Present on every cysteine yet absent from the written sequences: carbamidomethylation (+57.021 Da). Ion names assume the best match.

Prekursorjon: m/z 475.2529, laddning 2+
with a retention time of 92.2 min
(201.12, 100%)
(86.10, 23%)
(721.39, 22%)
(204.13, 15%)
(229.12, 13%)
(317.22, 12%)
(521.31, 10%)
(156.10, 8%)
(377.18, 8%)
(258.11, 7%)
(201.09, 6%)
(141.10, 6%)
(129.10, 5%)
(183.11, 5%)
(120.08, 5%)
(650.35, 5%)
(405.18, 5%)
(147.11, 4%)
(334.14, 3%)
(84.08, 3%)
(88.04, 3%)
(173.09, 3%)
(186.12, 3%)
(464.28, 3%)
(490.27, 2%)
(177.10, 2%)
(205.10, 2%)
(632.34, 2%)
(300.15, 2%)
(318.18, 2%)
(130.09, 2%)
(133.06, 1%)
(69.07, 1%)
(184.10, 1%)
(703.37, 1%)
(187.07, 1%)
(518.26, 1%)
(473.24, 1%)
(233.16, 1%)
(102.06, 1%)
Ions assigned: y1 +K 147.11, y2 +G 204.13, y3 +L 317.22, y4 +F 464.28, y5 +G 521.31, y6 +E 650.35, y7 +A 721.39, b2 +DI 229.12, b3 +A 300.15, y1-H2O 129.10, y1-NH3 130.09, y2-H2O 186.12, y6-H2O 632.34, y7-H2O 703.37, a1 88.04, a2 201.12, internal-AE-CO 173.09, internal-GF-CO 177.10, internal-EG 187.07, internal-AE 201.09, internal-GF 205.10, internal-AEG 258.11, internal-GFL 318.18, internal-EGF 334.14, internal-AEGF 405.18, K-NH3 immonium 84.08, L/I immonium 86.10, E immonium 102.06, F immonium 120.08
Best hit: DIAEGFLGK
Match probability: 99%
Chemical formula: C43H68N10O14; Theoretical neutral mass: 948.4916 Da; Error: -0.4 ppm; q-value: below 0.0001; Species: Mytilus edulis; Observed mass: 948.491 Da

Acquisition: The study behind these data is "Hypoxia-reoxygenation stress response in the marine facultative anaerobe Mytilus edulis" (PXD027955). The sample is from Mytilus edulis. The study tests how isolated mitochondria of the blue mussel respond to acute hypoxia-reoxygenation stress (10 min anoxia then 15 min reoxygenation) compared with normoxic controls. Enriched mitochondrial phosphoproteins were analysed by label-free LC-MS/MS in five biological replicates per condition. The sample: material: digestive gland mitochondria; extract: phosphoprotein enrichment; treatment: normoxic control. Protein digestion was performed with trypsin. Note that the instrument was Q Exactive.